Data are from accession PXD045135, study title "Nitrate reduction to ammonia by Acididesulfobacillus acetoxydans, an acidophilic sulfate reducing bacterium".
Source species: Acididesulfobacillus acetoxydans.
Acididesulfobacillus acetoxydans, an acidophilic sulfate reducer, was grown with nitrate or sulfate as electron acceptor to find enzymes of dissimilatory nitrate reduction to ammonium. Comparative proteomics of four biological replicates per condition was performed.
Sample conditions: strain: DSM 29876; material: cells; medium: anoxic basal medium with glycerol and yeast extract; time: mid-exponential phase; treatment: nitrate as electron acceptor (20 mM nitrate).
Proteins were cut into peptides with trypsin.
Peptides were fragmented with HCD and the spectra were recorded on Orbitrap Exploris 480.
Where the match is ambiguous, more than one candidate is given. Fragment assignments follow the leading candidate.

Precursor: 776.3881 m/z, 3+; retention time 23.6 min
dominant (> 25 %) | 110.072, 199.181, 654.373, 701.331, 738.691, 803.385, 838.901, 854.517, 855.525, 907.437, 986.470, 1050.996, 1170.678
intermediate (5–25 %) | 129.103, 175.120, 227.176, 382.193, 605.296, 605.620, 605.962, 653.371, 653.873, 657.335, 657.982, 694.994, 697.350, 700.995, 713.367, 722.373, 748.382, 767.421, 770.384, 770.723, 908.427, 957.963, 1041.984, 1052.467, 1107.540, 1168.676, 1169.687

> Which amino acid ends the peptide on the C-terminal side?
Arginine, symbol R.

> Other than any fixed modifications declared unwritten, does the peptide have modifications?
The answer is no.

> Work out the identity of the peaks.
y1 +R at 175.120 | y10++ at 657.335 | y12++ +YE at 803.385 | y13++ +A at 838.901 | y14++ +H at 907.437 | y15++ +T at 957.963 | y16++ +G at 986.470 | y16+++ at 657.982 | y17++ +E at 1050.996 | y17+++ at 700.995 | y18++ +I at 1107.540 | y18+++ at 738.691 | b2 +LI at 227.176 | b7 at 722.373 | y17-H2O++ at 1041.984 | a2 at 199.181 | precursor-H2O+++ at 770.384 | precursor-NH3+++ at 770.723 | H immonium at 110.072 | y17+++ isotope at 701.331

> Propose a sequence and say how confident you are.
1. LIEGTHAYEAYRDEVIYER	high